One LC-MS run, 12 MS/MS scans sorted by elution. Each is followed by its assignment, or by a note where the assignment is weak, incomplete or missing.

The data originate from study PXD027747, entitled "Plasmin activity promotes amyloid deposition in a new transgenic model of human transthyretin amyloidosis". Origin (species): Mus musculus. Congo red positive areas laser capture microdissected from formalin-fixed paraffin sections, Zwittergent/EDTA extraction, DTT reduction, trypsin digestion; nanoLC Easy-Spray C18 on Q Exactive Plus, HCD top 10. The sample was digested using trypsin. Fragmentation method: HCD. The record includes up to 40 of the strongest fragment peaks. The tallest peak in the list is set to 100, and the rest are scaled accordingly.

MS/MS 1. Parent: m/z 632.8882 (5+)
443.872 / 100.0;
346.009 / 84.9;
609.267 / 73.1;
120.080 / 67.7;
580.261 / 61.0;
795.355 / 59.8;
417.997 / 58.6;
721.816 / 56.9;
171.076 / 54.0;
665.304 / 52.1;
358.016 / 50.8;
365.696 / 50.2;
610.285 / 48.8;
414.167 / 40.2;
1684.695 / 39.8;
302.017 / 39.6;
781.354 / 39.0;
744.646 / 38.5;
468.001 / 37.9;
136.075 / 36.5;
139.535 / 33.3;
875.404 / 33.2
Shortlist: unknown
Neutral mass: 3159.405 Da

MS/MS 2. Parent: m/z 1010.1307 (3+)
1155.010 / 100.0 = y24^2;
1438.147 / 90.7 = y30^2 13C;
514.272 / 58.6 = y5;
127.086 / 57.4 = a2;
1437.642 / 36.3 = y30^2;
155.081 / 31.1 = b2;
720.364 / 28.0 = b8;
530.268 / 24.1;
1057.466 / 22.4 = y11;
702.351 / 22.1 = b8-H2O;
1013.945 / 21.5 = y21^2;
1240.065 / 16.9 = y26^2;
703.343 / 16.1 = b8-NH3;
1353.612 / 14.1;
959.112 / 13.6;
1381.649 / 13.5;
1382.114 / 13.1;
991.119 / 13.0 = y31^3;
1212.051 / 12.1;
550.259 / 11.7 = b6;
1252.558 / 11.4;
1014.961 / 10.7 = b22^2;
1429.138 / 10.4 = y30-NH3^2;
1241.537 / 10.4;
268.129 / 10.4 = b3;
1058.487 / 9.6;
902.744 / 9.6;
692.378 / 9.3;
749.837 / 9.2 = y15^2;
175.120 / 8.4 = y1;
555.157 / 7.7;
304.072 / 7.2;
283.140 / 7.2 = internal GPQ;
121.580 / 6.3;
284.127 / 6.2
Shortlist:
* GPP[Oxidation]GPQGLPGQP[Oxidation]GTAGEP[Oxidation]GRDGNP[Oxidation]GSDGQPGR (prob. 0.20)
* GPP[Oxidation]GPQGLPGQP[Oxidation]GTAGEP[Oxidation]GRDGNPGSDGQP[Oxidation]GR (prob. 0.15)
Neutral mass: 3027.370 Da

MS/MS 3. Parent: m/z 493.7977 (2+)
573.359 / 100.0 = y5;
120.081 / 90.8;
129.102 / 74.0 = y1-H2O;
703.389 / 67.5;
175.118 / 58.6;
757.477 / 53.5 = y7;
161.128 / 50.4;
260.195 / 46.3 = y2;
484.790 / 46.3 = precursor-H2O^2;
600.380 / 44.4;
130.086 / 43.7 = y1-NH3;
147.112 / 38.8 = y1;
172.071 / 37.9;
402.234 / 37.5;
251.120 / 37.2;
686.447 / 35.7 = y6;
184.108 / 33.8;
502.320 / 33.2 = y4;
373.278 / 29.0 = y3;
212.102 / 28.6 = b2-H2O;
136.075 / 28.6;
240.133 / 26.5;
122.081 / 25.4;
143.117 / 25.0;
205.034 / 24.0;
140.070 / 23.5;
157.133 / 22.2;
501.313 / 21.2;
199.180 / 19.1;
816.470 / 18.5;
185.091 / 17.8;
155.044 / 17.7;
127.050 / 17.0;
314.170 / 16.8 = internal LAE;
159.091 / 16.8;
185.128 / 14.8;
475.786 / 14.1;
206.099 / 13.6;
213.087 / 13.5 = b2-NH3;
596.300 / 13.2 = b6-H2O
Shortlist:
* QTALAELLK (prob. 0.75)
Neutral mass: 985.581 Da

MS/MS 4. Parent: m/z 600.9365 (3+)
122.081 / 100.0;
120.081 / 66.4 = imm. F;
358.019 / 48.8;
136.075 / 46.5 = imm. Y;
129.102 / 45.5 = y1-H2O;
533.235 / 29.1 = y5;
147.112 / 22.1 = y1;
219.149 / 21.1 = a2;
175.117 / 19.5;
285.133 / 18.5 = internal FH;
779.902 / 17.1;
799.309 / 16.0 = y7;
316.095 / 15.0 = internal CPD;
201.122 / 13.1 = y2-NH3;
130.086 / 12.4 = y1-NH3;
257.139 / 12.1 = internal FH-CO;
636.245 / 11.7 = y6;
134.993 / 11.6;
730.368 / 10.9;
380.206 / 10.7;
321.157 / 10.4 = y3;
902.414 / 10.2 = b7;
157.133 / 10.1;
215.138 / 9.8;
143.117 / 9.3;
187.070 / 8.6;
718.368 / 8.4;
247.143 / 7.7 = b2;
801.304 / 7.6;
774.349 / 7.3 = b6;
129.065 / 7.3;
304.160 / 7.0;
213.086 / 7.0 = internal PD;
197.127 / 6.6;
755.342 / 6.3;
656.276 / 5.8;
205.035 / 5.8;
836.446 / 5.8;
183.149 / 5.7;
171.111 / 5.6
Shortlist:
* FVFHNEQVYCPDCAK picked at isotope +1 (prob. 0.99)
Modifications: none
Cleavages seen: 8 of 14
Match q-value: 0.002
From protein: Four and a half LIM domains protein 1 (Fhl1, P97447)
Neutral mass: 1799.788 Da (M+1 peak)
Residues whose order the peaks leave open: F1-V2, F3-E6, P11-D12, C13-A14

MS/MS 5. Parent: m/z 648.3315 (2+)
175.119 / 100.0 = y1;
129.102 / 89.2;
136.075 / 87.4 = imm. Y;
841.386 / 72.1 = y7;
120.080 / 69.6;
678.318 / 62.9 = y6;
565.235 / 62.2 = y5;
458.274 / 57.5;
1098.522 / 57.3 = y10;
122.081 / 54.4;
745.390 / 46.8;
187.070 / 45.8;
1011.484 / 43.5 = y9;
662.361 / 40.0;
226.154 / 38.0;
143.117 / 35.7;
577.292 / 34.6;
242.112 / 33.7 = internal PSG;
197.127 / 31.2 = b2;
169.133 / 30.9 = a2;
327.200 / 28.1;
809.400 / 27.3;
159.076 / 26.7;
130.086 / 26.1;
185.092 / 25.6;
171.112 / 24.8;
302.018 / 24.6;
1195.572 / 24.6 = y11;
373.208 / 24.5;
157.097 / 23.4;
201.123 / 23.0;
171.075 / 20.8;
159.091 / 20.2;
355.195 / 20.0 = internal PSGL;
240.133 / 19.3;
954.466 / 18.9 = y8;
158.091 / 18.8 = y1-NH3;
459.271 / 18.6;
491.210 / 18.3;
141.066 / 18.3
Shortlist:
* VPSGLYLGTCER picked at isotope +1 (prob. 0.99)
Modifications: none
Cleavages seen: 8 of 11
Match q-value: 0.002
From protein: Basement membrane-specific heparan sulfate proteoglycan core protein (Hspg2, Q05793)
Neutral mass: 1294.648 Da (M+1 peak)
Residues whose order the peaks leave open: G8-E11

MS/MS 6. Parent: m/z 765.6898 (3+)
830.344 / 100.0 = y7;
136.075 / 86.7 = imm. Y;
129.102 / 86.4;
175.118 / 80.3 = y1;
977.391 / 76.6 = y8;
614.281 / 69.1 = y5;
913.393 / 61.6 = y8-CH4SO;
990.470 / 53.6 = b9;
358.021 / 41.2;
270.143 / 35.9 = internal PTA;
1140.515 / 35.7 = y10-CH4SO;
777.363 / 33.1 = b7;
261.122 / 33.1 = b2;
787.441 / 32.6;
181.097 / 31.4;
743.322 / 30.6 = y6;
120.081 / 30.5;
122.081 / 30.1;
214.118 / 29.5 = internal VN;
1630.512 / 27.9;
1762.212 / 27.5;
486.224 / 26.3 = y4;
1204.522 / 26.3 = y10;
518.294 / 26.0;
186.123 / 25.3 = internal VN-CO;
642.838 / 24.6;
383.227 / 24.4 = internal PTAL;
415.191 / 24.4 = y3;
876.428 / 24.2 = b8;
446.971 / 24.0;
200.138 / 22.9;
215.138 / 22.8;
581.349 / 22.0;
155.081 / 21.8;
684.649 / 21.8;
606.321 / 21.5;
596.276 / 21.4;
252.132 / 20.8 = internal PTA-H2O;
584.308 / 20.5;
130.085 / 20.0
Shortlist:
* YPTALQCVNVNIM[Oxidation]SEQACHR picked at isotope +2 (prob. 0.95)
Modifications: oxidation on M13
Cleavages seen: 12 of 19
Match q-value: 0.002
From protein: Kallikrein-14 (Klk14, Q8CGR5)
Neutral mass: 2294.048 Da (M+2 peak)
Residues whose order the peaks leave open: Y1-P2, T3-C7, N11-I12, C18-H19

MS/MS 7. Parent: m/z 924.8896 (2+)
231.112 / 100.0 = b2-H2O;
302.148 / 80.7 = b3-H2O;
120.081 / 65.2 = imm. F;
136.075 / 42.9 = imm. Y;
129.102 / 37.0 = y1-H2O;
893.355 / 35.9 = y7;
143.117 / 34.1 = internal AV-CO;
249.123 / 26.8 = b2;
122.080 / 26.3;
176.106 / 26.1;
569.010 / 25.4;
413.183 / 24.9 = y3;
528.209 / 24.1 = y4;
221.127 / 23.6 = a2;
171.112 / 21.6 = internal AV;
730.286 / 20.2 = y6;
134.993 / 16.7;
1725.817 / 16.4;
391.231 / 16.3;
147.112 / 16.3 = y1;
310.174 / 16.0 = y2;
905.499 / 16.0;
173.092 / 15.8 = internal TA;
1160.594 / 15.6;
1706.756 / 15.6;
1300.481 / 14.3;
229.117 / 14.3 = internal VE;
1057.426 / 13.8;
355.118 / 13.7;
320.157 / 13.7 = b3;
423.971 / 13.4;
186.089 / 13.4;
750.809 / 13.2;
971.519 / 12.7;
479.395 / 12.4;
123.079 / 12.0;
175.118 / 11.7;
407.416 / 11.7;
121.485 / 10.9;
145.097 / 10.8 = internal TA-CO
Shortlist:
* FTAVEDQYYCVDCYK picked at isotope +2 (prob. 0.90)
* FTAVEDQ[Deamidated]YYCVDCYK picked at isotope +1 (prob. 0.10)
Modifications: none
Cleavages seen: 8 of 14
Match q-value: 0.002
From protein: Four and a half LIM domains protein 1 (Fhl1, P97447)
Neutral mass: 1847.765 Da (M+2 peak)
Residues whose order the peaks leave open: F1-T2, V4-Y8, C10-V11

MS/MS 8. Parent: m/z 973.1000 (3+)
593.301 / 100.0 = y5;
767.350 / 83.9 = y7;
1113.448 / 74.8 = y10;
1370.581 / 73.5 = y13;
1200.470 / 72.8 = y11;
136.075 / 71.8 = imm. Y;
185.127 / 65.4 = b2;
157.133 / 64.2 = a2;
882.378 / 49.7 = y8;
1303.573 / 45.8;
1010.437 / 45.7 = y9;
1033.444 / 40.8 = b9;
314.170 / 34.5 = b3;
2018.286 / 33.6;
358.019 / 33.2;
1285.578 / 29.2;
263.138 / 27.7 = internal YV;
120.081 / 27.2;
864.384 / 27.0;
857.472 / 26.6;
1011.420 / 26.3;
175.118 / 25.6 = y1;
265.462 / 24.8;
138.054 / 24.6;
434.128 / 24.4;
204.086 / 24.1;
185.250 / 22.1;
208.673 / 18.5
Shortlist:
* ALEVEECRCPPGYVGLSCQDCAPGYTR picked at isotope +1 (prob. 0.90)
Modifications: none
Cleavages seen: 11 of 26
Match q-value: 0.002
From protein: Basement membrane-specific heparan sulfate proteoglycan core protein (Hspg2, Q05793)
Neutral mass: 2916.278 Da (M+1 peak)
Residues whose order the peaks leave open: A1-L2, V4-C9, P10-V14, G15-L16, C21-A22, P23-T26

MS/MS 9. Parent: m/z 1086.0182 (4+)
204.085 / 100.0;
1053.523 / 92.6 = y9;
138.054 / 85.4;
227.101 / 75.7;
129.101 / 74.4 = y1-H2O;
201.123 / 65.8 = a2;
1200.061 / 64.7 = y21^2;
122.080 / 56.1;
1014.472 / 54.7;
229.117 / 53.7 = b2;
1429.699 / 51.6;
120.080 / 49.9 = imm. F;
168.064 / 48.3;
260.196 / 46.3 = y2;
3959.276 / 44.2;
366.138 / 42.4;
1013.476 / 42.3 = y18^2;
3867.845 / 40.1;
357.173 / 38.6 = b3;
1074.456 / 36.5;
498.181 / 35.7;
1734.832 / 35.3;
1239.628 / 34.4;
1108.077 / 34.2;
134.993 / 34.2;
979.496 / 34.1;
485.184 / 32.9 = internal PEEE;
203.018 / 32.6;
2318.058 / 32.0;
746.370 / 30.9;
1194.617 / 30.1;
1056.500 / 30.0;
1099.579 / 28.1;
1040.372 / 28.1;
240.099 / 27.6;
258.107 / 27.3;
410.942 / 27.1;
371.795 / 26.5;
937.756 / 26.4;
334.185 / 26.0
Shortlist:
* VEQQEEILRPDTTDQGTPEFPEEELCSGKPFDAFTDLK picked at isotope +2 (prob. 0.60)
Neutral mass: 4340.044 Da (M+2 peak)

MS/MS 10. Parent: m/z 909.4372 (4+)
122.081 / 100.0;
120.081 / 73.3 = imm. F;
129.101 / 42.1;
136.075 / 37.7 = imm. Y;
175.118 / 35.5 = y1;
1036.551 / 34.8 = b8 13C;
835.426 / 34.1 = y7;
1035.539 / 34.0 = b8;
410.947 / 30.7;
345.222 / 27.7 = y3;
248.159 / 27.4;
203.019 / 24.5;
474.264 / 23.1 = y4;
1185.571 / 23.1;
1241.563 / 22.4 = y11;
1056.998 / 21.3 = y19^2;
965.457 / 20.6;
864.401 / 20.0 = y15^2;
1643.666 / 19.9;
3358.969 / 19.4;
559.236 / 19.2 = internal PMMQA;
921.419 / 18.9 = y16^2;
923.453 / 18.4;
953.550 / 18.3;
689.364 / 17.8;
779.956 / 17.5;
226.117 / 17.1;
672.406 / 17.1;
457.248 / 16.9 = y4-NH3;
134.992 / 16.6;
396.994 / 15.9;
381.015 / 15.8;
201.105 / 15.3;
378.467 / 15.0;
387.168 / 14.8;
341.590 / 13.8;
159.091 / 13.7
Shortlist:
* KIEFEQFLPMMQAISNN[Deamidated]KDQGGYEDFVEGLR (prob. 0.50)
* KIEFEQFLPMMQAISN[Deamidated]NKDQGGYEDFVEGLR (prob. 0.20)
* KIEFEQFLPMMQAISNNKDQ[Deamidated]GGYEDFVEGLR (prob. 0.10)
Neutral mass: 3633.720 Da

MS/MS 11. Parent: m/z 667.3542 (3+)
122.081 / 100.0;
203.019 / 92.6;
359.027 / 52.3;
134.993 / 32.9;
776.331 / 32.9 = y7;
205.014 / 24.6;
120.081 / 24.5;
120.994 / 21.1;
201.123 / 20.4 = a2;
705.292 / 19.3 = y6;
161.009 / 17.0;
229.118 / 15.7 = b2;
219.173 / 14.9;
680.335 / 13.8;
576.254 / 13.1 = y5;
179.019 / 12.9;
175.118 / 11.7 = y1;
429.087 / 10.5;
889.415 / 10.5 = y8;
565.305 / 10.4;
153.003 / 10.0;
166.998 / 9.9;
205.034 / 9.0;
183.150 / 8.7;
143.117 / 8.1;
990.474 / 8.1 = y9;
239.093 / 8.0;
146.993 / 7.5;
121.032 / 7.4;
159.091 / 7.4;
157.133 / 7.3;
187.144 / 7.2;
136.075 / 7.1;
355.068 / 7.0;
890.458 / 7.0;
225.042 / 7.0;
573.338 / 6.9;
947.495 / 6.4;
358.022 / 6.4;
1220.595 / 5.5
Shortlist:
* EVLLGIVGDLTIAESNCPR picked at isotope +1 (prob. 0.90)
Modifications: none
Cleavages seen: 7 of 18
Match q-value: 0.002
From protein: Collagen alpha-3(VI) chain (Col6a3, E9PWQ3)
Neutral mass: 1999.041 Da (M+1 peak)
Residues whose order the peaks leave open: E1-V2, L3-L10, S15-P18

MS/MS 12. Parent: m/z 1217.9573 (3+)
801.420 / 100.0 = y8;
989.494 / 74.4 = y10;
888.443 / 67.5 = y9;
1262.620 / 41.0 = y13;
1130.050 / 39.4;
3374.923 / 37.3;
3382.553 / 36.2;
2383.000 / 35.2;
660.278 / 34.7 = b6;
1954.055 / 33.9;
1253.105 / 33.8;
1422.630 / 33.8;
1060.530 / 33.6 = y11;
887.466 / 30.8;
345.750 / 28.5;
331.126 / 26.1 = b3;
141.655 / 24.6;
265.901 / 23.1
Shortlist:
* SENTDIPTLLIPAITAADAGFYLCVATSPTGTAQAR picked at isotope +2 (prob. 0.60)
Neutral mass: 3650.850 Da (M+2 peak)